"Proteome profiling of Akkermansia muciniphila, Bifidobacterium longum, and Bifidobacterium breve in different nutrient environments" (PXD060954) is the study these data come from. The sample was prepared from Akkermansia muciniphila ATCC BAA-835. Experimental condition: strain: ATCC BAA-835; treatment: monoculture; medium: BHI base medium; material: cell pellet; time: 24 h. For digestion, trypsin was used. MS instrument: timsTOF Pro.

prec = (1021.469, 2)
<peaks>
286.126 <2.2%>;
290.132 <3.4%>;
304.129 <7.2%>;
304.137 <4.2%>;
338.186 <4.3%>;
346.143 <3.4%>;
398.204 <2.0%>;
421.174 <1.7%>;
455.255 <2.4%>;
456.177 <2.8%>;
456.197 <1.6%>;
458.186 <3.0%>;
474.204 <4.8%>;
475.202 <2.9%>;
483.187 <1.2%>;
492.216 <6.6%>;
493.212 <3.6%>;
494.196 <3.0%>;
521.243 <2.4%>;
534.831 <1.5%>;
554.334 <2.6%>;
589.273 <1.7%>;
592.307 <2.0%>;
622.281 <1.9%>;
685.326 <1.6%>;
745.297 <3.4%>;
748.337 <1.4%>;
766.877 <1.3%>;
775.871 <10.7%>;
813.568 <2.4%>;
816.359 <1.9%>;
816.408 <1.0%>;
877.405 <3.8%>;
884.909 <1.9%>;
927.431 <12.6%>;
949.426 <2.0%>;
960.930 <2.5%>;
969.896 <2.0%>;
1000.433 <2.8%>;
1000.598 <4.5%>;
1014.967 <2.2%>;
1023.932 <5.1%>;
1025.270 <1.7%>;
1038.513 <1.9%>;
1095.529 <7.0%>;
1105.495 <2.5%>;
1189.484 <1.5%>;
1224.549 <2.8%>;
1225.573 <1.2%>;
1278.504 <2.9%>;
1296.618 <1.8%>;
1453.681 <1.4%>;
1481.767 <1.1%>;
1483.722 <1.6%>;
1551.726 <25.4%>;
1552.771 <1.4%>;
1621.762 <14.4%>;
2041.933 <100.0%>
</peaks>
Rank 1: STTMAPGTAEGTTTITQDMK
Certainty: 99%
Elemental formula: C82H140N22O34S2
Cleavages seen: 10 of 19
Precursor neutral mass: 2040.923 Da
Order not fixed by the main ion series: S1-T2, G7-E10, T13-I15, Q17-K20
Ion assignments: 2041.933 parent+; 1621.762 y16+; 927.431 y18++; 775.871 y15++; 1095.529 y10+; 492.216 b5+; 474.204 b5-H2O+; 290.132 b3+; 1105.495 b12+; 521.243 y4+; 622.281 y5+; 1038.513 y9+; 421.174 b4+; 589.273 b6+; 1453.681 y14+; 766.877 y15-H2O++